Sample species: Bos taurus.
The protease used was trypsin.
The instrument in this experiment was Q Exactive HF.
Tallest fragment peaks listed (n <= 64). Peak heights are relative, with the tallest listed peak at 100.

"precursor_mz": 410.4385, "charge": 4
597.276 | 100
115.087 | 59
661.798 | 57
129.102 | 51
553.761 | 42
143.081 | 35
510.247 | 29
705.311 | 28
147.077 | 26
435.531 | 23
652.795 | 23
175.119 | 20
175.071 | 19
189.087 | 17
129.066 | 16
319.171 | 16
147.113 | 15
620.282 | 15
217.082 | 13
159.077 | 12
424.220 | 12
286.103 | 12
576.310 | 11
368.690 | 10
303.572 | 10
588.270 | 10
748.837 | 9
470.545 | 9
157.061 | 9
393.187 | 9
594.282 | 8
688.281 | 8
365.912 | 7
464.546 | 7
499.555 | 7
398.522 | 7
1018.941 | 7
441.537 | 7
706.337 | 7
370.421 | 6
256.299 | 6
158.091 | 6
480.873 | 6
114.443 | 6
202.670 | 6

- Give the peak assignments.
  y1 175.119
y3 319.171
y5 576.310
y7^2 424.220
y9^2 510.247
y10^2 553.761
y11^2 597.276
y11^3 398.522
y12^2 661.798
y12^3 441.537
y13^2 705.311
y13^3 470.545
y14^2 748.837
y14^3 499.555
b2 143.081
y1-17 158.091
y11-18^2 588.270
y12-18^2 652.795
a2 115.087
int SS-28 147.077
int SS-18 157.061
int AS 159.077
int SS 175.071
int SE-28 189.087
int SE 217.082

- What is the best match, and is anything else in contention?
  1. AASSESSGDRDKESGR (prob. 99%)

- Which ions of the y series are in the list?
  y1, y3, y5, y7, y9, y10, y11, y12, y13 and y14.

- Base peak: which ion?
  m/z 597.276 corresponds to y11^2, i.e. the last 11 residues (SSGDRDKESGR), charge 2+.

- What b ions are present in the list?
  b2.

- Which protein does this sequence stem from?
  SF3B2 protein (SF3B2, A4FV01), residues 342 to 357.